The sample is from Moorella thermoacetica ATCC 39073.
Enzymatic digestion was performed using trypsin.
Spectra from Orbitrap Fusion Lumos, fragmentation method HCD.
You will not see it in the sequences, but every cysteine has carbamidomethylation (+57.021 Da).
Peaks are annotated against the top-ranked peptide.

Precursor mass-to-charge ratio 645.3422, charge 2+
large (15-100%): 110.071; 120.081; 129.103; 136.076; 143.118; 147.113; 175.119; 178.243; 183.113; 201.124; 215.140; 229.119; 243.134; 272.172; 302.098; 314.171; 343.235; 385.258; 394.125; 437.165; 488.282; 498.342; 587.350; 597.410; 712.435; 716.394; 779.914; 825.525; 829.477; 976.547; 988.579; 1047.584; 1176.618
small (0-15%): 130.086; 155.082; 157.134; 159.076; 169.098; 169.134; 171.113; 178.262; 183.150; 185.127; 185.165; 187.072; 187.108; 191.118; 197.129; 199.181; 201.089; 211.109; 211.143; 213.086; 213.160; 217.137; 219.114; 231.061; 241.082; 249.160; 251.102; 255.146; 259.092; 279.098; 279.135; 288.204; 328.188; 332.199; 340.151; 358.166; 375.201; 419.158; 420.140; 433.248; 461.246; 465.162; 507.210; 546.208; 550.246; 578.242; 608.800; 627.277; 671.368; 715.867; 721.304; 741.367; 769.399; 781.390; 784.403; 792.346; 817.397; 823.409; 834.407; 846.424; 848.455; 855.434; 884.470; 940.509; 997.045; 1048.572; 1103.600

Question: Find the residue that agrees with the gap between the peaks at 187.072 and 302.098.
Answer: The two peaks differ by 115.026; this matches aspartate (D), residue mass 115.027.

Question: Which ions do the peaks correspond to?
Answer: y1 +R 175.119, y2 +P 272.172, y3 +I 385.258, y4 +L 498.342, y5 +V 597.410, y6 +D 712.435, y7 +L 825.525, y8 +Y 988.579, y9 +D 1103.600, b2 +AN(deam) 187.072, b3 +D 302.098, b4 +Y 465.162, b5 +L 578.242, b7 +DV 792.346, y2-NH3 255.146, a2 159.076, a4 437.165, LDV internal 328.188, N(deam)DY internal 394.125, N(deam)DYL internal 507.210, imm(Y) 136.076

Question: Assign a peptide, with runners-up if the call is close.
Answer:
1. AN(deam)DYLDVLIPR [98%]